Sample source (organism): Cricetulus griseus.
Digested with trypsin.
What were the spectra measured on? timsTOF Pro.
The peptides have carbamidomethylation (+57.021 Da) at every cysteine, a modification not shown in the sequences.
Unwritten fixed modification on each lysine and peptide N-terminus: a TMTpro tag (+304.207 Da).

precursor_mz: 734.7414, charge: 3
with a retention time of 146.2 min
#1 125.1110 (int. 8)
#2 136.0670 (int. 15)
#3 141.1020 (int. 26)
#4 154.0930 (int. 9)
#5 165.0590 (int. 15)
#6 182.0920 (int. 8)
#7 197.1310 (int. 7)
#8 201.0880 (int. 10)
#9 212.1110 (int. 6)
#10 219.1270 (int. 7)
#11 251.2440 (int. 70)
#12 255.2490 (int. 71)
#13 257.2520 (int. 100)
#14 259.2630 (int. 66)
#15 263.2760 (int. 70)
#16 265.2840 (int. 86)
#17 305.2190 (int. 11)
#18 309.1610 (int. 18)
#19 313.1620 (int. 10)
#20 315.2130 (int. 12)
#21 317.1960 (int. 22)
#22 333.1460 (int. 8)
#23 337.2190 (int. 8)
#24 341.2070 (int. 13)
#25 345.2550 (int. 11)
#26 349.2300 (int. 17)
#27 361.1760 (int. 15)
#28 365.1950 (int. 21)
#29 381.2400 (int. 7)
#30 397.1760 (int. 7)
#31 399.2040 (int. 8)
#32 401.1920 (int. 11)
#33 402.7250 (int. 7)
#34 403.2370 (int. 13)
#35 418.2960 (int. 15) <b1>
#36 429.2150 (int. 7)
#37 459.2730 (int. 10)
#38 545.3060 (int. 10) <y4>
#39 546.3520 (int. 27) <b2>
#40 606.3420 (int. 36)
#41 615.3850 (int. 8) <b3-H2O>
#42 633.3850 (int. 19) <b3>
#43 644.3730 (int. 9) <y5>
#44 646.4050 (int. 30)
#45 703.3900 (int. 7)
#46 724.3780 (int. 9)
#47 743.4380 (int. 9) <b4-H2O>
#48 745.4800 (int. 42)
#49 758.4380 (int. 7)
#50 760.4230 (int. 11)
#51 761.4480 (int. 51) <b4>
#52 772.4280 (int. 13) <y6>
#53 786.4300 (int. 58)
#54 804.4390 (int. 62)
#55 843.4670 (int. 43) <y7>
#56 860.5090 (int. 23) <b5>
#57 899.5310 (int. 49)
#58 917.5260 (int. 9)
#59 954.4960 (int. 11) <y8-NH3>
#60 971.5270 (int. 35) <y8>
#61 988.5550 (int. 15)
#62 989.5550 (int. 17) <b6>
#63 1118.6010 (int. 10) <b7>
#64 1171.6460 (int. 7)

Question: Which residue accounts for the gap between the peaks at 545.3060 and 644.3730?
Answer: Observed 99.0670, residue mass 99.0684, matched to valine (V).

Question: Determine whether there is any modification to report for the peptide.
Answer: No, nothing to report.

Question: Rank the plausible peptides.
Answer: LQSQVEELQAQVEQLR
Match probability: 99%

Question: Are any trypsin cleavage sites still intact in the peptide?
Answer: There are none.

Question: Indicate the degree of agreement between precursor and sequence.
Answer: The theoretical m/z is 734.7398, which gives an error of +2.1 ppm.